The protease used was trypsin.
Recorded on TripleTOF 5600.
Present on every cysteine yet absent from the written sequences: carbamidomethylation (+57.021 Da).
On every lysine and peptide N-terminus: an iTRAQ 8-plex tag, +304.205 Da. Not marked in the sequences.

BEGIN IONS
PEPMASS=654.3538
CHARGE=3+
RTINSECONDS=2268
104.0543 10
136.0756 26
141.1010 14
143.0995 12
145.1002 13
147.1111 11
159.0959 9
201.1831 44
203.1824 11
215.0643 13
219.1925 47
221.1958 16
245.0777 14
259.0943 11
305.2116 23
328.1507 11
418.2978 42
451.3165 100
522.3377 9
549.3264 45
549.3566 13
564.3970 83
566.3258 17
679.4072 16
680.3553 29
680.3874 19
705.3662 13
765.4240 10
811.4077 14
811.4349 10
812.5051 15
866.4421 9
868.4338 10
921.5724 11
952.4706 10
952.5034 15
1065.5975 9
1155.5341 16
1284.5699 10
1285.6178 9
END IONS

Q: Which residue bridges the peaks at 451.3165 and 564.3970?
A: The match is leucine or isoleucine (L/I): gap 113.0805, residue mass 113.0841.

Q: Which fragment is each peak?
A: {"451.32": "y1 +K", "564.40": "y2 +I", "921.57": "y5 +DEI", "418.30": "b1 +L", "549.33": "b2 +M", "680.39": "b3 +M", "811.41": "b4 +M", "868.43": "b5 +G", "1155.53": "b8 +TAD", "1284.57": "b9 +E", "104.05": "immonium M", "305.21": "whole tag"}

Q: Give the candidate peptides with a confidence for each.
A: LMMMGTADEIIK, 99%

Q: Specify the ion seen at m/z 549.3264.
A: The ion observed at m/z 549.3264 is b2. It represents the first 2 residues (LM), charge 1+.

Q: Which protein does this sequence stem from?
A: Ubiquitin carboxyl-terminal hydrolase (UCH6, M4T4B0), residues 68 to 79 (shared; other genes: 2).

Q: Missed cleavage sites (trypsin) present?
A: Missed cleavages: none.

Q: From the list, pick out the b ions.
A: b1, b2, b3, b4, b5, b8 and b9.